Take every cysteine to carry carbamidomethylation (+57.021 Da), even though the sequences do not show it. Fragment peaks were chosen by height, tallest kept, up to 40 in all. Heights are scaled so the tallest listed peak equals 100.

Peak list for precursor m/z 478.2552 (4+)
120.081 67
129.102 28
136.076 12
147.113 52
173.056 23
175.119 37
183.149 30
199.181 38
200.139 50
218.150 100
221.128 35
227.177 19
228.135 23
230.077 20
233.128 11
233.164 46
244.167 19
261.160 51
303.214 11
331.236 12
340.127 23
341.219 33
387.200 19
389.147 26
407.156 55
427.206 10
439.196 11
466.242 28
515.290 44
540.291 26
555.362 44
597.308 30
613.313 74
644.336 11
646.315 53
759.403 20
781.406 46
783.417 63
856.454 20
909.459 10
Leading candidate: LLNLMM[Oxidation]VGLQHEPDRK, 0.40; LLNLM[Oxidation]MVGLQHEPDRK, 0.30; LINLM[Oxidation]MVGLQHEPDRK, 0.30
Matched peaks (best match):
- y(1), 147.113
- y(2), 303.214
- y(4), 515.290
- y(5), 644.336
- y(6), 781.406
- y(7), 909.459
- y(9)^2+, 540.291
- b(2), 227.177
- b(3), 341.219
- y(1)-H2O, 129.102
- a(2), 199.181

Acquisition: Organisms in this study: Spodoptera frugiperda and Trichoplusia ni. Sample conditions: strain: High Five; material: cells; extract: tryptic peptides, high pH reversed-phase prefractionated; method: MaxQuant Andromeda peak list, HCD FTMS. Proteolysis was carried out with trypsin. Processing: isotope clusters collapsed and converted to charge 1; other peaks left as measured.